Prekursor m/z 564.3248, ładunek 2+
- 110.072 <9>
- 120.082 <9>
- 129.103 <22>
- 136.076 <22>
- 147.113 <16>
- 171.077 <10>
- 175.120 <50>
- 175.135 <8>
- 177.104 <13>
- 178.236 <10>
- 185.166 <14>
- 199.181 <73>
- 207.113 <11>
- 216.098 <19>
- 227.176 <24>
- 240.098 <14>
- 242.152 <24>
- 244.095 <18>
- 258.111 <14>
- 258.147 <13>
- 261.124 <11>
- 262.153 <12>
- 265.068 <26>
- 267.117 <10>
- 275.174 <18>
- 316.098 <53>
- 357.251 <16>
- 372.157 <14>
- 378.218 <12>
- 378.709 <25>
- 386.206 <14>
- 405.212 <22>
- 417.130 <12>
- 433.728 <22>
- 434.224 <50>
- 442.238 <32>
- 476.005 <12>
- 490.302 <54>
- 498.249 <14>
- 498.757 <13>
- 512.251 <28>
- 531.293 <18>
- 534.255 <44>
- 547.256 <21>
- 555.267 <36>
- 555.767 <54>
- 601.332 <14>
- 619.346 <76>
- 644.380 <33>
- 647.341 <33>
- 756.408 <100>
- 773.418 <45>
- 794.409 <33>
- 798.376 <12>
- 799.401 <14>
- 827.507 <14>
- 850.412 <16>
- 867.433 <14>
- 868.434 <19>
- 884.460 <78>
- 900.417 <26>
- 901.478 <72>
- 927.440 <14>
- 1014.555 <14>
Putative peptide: LLQELQQQK - 99%
Modifications: none; Formula: C49H86N14O16; Precursor error: +0.4 ppm; Intensity explained: 28%; Bonds covered: 7 of 8; Source protein: Exosome complex component RRP4 homolog (exos-2, Q95XD0); Organism: Caenorhabditis elegans; Observed mass: 1126.635 Da
Labelled peaks:
147.113,y1
275.174,y2
531.293,y4
644.380,y5
773.418,y6
901.478,y7
1014.555,y8
227.176,b2
129.103,y1-H2O
258.147,y2-NH3
386.206,y3-NH3
884.460,y7-NH3
442.238,y7-H2O^2
199.181,a2

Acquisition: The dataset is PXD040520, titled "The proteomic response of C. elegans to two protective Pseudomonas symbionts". Sample organism: Caenorhabditis elegans. About 1,500 worms per replicate were lysed with SDS/guanidinium buffer, sonicated with glass beads, reduced, alkylated and digested by SP3. Label-free DDA HCD nanoLC-MS/MS used a 2 h gradient on a 50 cm C18 column with an Orbitrap Fusion Lumos. Sample details: material: whole body; genotype: wild type; treatment: Pseudomonas lurida MYb11; time: 12 h post L4 (young adult); medium: peptone-free medium plates. Protein cleavage by trypsin. The mass spectrometer used was Orbitrap Fusion Lumos, with HCD as the fragmentation method.